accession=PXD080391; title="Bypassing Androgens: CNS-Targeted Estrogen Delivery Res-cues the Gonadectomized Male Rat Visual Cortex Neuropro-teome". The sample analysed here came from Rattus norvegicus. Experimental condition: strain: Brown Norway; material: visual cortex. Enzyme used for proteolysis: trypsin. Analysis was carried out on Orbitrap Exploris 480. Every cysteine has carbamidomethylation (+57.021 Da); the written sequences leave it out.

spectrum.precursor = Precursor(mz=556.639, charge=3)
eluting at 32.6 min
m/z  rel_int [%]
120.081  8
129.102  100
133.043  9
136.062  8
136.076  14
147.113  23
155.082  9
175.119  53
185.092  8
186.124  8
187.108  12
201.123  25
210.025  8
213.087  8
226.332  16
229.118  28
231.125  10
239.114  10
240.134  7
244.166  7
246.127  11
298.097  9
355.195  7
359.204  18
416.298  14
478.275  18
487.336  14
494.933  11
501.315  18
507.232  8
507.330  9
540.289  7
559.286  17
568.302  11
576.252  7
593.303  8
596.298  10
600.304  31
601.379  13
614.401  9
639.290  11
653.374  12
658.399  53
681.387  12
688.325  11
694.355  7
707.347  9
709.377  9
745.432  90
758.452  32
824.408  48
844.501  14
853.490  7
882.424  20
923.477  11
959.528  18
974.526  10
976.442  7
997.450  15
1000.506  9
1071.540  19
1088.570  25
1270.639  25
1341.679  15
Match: GKHCILDVSGNAIKR
How sure: 98%
Competing matches: -
Molecular formula: C70H122N24O21S
Theoretical neutral mass: 1666.8937 Da
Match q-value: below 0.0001
Measured neutral mass: 1666.895 Da
Residues whose order the peaks leave open: G1-K2, H3-I5, I13-K14
Annotation: y1 175.119; y3 416.298; y4 487.336; y5 601.379; y6 658.399; y7 745.432; y8 844.501; y9 959.528; y13(3+) 494.933; b2 186.124; b5 596.298; b6 709.377; b6(2+) 355.195; b7 824.408; b8 923.477; a5 568.302; a6 681.387; Imm-C(cam) 133.043